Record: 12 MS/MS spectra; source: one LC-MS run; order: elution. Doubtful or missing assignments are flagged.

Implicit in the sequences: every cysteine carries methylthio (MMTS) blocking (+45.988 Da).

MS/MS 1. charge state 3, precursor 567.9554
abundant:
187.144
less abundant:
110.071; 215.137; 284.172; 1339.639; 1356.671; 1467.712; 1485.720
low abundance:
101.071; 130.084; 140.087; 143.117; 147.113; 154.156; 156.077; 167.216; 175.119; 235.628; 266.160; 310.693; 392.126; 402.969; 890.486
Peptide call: TIEGSGHQEHINIHK via the M+2 peak
Match probability: 0.80
Peak labels:
101.071: Q immonium
110.071: H immonium
147.113: y1
187.144: a2
215.137: b2
266.160: y2-H2O
284.172: y2
890.486: y7
1356.671: y12
1467.712: y13-H2O
1485.720: y13

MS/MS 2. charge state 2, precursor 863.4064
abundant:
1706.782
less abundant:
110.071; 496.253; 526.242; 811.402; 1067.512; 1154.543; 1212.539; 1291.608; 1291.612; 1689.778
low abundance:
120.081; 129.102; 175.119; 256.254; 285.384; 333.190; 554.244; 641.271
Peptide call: QGTFHSQQSLDYGTR via the M+1 peak
Match probability: 0.99
Peak labels:
110.071: H immonium
120.081: F immonium
175.119: y1
333.190: y3
496.253: y4
554.244: b5-NH3
641.271: b6-NH3
811.402: y7
1067.512: y9
1154.543: y10
1212.539: b11-NH3
1291.608: y11

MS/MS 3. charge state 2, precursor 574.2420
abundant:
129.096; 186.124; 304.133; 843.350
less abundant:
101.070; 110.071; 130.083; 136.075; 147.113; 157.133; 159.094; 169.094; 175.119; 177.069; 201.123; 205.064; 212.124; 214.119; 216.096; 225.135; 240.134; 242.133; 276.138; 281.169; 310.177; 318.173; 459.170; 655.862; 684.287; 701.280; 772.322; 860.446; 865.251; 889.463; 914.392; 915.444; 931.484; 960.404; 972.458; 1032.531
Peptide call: M[+15.9949]GVAAQNCYK via the M+1 peak
Match probability: 0.99
Peak labels:
101.070: Q immonium
136.075: Y immonium
147.113: y1
177.069: a2
205.064: b2
240.134: b3-CH4SO
276.138: a3
304.133: b3
310.177: y2
459.170: y3
701.280: y5
772.322: y6
843.350: y7

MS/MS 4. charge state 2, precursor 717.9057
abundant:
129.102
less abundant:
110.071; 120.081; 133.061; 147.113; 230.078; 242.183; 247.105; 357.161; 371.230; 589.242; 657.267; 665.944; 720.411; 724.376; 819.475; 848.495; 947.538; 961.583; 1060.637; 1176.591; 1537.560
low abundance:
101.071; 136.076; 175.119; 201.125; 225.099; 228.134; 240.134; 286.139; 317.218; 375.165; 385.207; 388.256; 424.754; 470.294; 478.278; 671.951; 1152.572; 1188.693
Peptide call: IKEVLQHLVQNN
Match probability: 0.99
Peak labels:
101.071: Q immonium
110.071: H immonium
133.061: y1
230.078: y2-NH3
242.183: b2
247.105: y2
371.230: b3
375.165: y3
424.754: b7 2+
470.294: b4
478.278: internal VLQH
724.376: y6
848.495: b7
961.583: b8
1060.637: b9
1176.591: y10-NH3
1188.693: b10

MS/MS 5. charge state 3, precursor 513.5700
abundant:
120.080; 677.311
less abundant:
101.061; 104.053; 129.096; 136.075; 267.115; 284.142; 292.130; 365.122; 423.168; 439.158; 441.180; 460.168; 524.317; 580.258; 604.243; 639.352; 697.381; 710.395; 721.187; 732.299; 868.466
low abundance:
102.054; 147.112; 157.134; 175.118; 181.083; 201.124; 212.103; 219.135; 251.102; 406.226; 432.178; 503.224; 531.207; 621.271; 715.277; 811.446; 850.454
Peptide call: EDFDYGTADHVIR via the M+1 peak
Match probability: 0.90
Peak labels:
102.054: a1
120.080: F immonium
136.075: Y immonium
175.118: y1
406.226: y7 2+
639.352: y5
710.395: y6
811.446: y7
850.454: y8-H2O
868.466: y8

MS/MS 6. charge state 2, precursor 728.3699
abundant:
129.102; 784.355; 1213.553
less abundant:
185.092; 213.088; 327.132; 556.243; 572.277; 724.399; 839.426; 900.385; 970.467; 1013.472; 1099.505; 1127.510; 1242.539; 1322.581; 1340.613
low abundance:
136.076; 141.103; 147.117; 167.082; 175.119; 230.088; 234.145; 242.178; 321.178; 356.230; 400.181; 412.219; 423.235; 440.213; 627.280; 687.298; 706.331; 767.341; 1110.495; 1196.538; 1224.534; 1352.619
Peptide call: IKNEMDSTLTFR via the M+1 peak
Match probability: 0.99
Peak labels:
175.119: y1
356.230: b3
423.235: y3
724.399: y6
839.426: y7
970.467: y8
1099.505: y9
1213.553: y10

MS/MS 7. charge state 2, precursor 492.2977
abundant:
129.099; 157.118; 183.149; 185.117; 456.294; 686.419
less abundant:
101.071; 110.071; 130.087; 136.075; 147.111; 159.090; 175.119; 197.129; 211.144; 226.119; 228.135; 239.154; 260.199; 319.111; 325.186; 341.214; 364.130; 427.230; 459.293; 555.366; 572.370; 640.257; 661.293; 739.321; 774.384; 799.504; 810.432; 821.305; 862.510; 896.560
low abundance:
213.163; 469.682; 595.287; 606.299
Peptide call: SPINIAAAVK
Match probability: 0.99
Peak labels:
130.087: y1-NH3
147.111: y1
325.186: internal PIN
459.293: y5
572.370: y6
686.419: y7
799.504: y8
896.560: y9

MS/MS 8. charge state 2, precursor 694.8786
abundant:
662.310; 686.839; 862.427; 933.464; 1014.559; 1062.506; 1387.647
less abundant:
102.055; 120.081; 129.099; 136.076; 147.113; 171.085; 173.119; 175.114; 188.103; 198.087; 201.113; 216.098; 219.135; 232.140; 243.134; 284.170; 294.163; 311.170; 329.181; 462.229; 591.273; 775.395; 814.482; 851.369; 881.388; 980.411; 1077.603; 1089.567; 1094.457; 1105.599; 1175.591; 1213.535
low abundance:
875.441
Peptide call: SLVTLDGGQLVHK + a sodium ion in place of a proton (+21.982 Da) (site open)
Match probability: 0.35
Peak labels:
147.113: y1
284.170: y2
875.441: y8
1089.567: y10
1105.599: b11

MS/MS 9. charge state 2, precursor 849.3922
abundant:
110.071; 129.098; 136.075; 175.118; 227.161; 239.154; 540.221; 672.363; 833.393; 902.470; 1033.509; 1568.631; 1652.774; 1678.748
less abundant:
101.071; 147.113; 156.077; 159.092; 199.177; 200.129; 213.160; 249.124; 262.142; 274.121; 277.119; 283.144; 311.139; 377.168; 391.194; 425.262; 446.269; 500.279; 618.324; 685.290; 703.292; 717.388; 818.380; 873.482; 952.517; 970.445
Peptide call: FESNWMNAVNLSER via the M+1 peak
Match probability: 0.99
Peak labels:
159.092: W immonium
175.118: y1
249.124: a2
277.119: b2
391.194: y3
618.324: y5
717.388: y6
902.470: y8
1033.509: y9

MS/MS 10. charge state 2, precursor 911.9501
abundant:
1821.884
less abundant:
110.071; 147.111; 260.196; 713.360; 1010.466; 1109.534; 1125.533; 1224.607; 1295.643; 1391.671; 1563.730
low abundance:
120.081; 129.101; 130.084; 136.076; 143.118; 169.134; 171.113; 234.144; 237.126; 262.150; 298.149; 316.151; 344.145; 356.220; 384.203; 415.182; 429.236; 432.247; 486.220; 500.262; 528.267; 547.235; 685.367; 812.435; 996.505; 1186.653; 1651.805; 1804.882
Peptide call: DSLLFHVPLASCGTTSK via the M+1 peak
Match probability: 0.90
Peak labels:
110.071: H immonium
120.081: F immonium
129.101: y1-H2O
130.084: y1-NH3
147.111: y1
234.144: y2
316.151: b3
384.203: internal FHV
429.236: b4
685.367: a6
713.360: b6
812.435: b7
1010.466: y10
1109.534: y11
1821.884: prec

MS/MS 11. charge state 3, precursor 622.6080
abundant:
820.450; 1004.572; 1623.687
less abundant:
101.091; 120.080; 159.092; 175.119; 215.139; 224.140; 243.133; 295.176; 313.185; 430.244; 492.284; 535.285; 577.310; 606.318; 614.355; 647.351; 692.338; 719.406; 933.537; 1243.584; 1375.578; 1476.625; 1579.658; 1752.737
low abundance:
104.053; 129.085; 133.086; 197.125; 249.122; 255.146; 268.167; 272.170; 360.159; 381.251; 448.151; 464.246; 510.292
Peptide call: LEFTMGIMNDDFSAPR with a sodium ion in place of a proton (+21.982 Da); the site is not settled
Match probability: 0.90
Peak labels:
104.053: M immonium
120.080: F immonium
175.119: y1
215.139: a2
243.133: b2
255.146: y2-NH3
272.170: y2
430.244: y4
577.310: y5
692.338: y6
1375.578: y12
1476.625: y13
1623.687: y14
1752.737: y15

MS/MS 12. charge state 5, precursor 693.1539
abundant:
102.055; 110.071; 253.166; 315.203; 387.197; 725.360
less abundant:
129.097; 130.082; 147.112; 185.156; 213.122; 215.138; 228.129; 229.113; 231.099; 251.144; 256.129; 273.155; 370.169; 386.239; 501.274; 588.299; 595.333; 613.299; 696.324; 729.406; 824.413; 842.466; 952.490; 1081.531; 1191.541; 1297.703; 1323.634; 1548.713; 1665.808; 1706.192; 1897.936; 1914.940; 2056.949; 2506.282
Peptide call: TK[+43.0058]NPETEIVEILHHLVQNNQEQVHSDAPAK
Match probability: 0.90
Peak labels:
102.055: E immonium
110.071: H immonium
147.112: y1
231.099: internal ET
256.129: b2-NH3
273.155: b2
315.203: y3
370.169: b3-NH3
386.239: y4
387.197: b3
501.274: y5
588.299: y6
613.299: b5
696.324: b6-H2O
725.360: y7
824.413: y8
952.490: y9
1081.531: y10
1323.634: y12
1548.713: y14-NH3
1897.936: y17-NH3
1914.940: y17
2506.282: y22

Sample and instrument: Sample organism: Acipenser baerii. Proteins were cut into peptides with trypsin. Recorded on Orbitrap Exploris 480.